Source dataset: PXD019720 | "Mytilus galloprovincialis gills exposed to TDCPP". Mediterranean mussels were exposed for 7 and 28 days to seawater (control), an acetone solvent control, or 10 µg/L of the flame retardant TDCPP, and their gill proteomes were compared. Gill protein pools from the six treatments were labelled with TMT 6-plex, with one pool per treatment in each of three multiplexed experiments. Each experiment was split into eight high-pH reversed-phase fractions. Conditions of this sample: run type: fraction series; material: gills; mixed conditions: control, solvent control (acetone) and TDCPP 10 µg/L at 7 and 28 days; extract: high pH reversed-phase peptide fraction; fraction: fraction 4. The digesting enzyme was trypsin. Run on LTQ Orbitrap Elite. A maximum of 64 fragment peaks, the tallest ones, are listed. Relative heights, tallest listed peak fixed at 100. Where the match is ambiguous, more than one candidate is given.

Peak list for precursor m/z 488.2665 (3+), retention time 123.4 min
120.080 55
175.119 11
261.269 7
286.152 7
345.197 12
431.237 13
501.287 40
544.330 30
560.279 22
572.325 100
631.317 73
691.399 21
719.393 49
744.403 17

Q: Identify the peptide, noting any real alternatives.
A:
* (+229.16)-DVGAFLAEQQR	0.99

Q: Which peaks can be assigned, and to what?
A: 175.119 is y1, 431.237 is y3, 560.279 is y4, 631.317 is y5, 744.403 is y6, 345.197 is b1, 501.287 is b3, 572.325 is b4, 719.393 is b5, 286.152 is y2-NH3, 544.330 is a4, 691.399 is a5, 120.080 is Imm-F

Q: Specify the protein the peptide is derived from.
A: 26S proteasome non-ATPase regulatory subunit 13 (MGAL_10B048711, A0A8B6FUG8), residues 4 to 14.

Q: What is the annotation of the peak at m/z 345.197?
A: m/z 345.197 is b1: the first residue (D), charge 1+.

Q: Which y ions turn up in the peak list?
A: y1, y3, y4, y5 and y6.

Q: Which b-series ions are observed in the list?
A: b1, b3, b4 and b5.